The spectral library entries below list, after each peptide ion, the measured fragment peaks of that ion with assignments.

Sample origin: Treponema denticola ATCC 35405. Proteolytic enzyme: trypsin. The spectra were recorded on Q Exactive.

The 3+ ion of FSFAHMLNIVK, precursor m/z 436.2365
914.455=3; 801.370=6; 777.467=2; 717.433=3 y6; 714.341=2
687.328=3; 680.358=1; 664.381=2; 609.317=3; 586.390=2 y5
581.324=1; 574.245=4; 567.269=2; 546.250=1; 498.247=1
496.233=4 internal-HMLN; 473.311=1 y4; 472.261=1 internal-MLNI; 450.284=1; 443.204=3 internal-SFAH
427.750=3 y7++; 415.210=2; 368.120=1; 359.174=4 internal-MLN; 356.170=3 internal-FAH
341.221=1 internal-LNI; 340.143=3 internal-AHM; 274.188=2; 269.107=3 internal-HM; 253.094=1
251.151=1; 246.181=5 y2; 235.108=6 b2; 233.165=1; 228.134=4 internal-LN
227.176=2; 217.137=1; 209.103=3 internal-AH; 207.113=16 a2; 201.124=1
200.139=2 internal-LN-CO; 199.181=2; 193.109=1; 192.077=1; 191.119=1
183.149=1; 181.109=2 internal-AH-CO; 175.119=5; 173.129=2; 166.061=2
162.091=6; 159.092=1; 158.094=1; 147.113=10 y1; 136.076=2
130.086=9 y1-NH3; 129.102=14 y1-H2O; 128.107=3; 120.081=100 immonium F
Conf.: 99%

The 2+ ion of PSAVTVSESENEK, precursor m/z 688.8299
1279.608=10 y12; 1192.569=5 y11; 1132.496=4; 1121.525=9 y10; 1022.462=37 y9
1021.513=4; 1004.455=4 y9-H2O; 934.480=5; 921.416=16 y8; 822.350=42 y7
775.306=3; 735.315=11 y6; 677.344=5; 671.332=22; 670.346=35
653.312=5; 646.310=5; 644.323=70; 629.318=4; 627.297=4
614.313=14; 613.812=5; 606.271=25 y5; 560.284=16; 559.319=5
519.241=8 y4; 513.239=4; 445.156=5; 440.228=5; 438.233=14 b5-H2O
423.206=35; 422.203=24; 416.299=25; 415.146=4; 413.188=14
410.201=3; 405.195=4; 404.193=4; 399.188=3; 390.199=20 y3
373.172=16 y3-NH3; 365.184=4; 357.175=5; 355.198=17 b4; 341.144=4
339.165=14; 332.193=37; 329.181=9; 327.202=34 a4; 311.172=17
294.147=11; 292.130=4; 288.202=19; 276.160=12; 265.118=18
261.156=34; 259.140=32; 258.145=12 y2-H2O; 256.129=78 b3; 249.123=42
246.156=11; 244.164=9; 244.129=4; 244.093=20; 240.134=9
238.119=57 b3-H2O; 237.124=9; 234.144=5; 230.149=15; 226.118=9
221.128=34; 221.106=7; 218.150=9; 217.082=11; 216.134=8
204.134=9; 204.076=4; 201.123=11; 197.091=13; 193.107=4
185.092=31 b2; 179.117=4; 175.119=84; 173.128=5; 169.097=19
167.082=41 b2-H2O; 159.076=8; 158.092=20; 157.108=4; 157.097=30 a2
147.113=45 y1; 144.077=4; 143.117=14; 139.086=4; 138.055=4
136.076=42; 130.086=22 y1-NH3; 129.112=4; 129.102=100 y1-H2O; 120.081=17
Conf.: 99%